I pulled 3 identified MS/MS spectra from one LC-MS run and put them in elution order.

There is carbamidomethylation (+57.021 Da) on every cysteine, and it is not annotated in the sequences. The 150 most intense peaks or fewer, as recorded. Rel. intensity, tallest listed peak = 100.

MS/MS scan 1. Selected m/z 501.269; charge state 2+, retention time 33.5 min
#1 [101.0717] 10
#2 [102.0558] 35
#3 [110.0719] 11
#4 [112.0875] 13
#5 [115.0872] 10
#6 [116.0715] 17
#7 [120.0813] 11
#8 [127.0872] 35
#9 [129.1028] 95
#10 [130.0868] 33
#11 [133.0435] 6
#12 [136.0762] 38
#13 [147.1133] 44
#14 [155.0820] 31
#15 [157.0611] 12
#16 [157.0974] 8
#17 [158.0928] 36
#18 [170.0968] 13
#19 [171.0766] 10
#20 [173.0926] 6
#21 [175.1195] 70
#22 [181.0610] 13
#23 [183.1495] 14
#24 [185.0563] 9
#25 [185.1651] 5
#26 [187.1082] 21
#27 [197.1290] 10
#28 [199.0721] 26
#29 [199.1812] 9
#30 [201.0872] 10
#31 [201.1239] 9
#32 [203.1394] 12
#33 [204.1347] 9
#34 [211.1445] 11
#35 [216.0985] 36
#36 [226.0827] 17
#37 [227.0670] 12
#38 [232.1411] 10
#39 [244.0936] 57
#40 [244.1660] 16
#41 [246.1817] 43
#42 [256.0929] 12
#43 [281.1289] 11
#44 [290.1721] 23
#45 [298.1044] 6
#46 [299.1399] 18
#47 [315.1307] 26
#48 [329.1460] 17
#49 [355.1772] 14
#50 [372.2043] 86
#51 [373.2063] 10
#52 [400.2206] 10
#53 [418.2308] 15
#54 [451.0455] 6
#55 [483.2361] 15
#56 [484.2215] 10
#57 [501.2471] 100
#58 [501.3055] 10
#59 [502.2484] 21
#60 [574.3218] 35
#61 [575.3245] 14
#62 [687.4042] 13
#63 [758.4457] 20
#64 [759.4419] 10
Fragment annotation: 102.06 immonium E | 129.10 y1-H2O | 130.09 y1-NH3 | 147.11 y1 | 216.10 a2 | 226.08 b2-H2O | 227.07 b2-NH3 | 244.09 b2 | 246.18 y2 | 298.10 b3-NH3 | 315.13 b3 | 329.15 int GVGD | 400.22 y4-H2O | 418.23 y4 | 574.32 y6 | 575.32 y6 13C | 687.40 y7 | 758.45 y8
Top candidate: NEALGVGDVK
ID confidence: 99%

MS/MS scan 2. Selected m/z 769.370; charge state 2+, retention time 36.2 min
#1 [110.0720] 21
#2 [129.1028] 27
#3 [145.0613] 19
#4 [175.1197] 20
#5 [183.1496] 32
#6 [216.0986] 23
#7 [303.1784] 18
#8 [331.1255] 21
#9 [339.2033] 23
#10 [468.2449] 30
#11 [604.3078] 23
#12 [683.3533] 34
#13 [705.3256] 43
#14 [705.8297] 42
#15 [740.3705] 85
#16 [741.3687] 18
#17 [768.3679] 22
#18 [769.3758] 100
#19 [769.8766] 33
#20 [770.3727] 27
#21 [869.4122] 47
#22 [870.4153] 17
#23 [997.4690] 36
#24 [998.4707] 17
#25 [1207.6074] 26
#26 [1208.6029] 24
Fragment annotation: 145.06 b2 | 175.12 y1 | 216.10 b3 | 303.18 y3 | 331.13 b4 | 339.20 int PLQ | 468.24 int PLQE | 604.31 y12++ | 683.35 y7 | 740.37 y8 | 741.37 y8 13C | 869.41 y9 | 870.42 y9 13C | 997.47 y10 | 998.47 y10 13C | 1207.61 y12 | 1208.60 y12 13C
Top candidate: SGADPLQEGPGPEGAR
ID confidence: 99%

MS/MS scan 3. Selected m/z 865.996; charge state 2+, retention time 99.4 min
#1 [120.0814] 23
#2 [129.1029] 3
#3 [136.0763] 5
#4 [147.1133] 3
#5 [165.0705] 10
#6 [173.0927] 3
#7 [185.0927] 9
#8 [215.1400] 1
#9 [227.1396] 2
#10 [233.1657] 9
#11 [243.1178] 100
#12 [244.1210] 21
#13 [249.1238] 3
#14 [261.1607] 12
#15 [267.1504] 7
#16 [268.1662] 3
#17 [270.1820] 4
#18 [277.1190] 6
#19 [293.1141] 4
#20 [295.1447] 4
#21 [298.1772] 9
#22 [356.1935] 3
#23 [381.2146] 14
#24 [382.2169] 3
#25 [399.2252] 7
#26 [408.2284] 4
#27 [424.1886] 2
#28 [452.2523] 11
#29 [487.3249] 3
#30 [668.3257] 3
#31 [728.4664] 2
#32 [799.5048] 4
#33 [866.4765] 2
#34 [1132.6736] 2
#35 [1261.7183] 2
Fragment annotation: 120.08 immonium F | 129.10 y1-H2O | 147.11 y1 | 185.09 b2 | 270.18 a3 | 298.18 b3 | 356.19 int LQN | 381.21 b4-H2O | 382.22 b4-H2O 13C | 399.23 b4 | 452.25 b5-H2O | 487.32 y4 | 668.33 b7-H2O | 728.47 y6 | 799.50 y7 | 1132.67 y10 | 1261.72 y11
Top candidate: (+42.01)-AALTAESFVALQNLLK
ID confidence: 99%

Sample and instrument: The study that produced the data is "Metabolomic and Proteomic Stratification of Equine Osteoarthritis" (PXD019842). In terms of species, the sample is from Equus caballus. Synovial fluid treated with hyaluronidase and filtered; native or ProteoMiner-depleted; trypsin (plus Lys-C for depleted) digestion; nanoLC Q Exactive, 60, 90 or 120 min gradients. Experimental condition: material: synovial fluid; extract: ProteoMiner depleted. Proteins were proteolysed with trypsin. Source instrument: Q Exactive.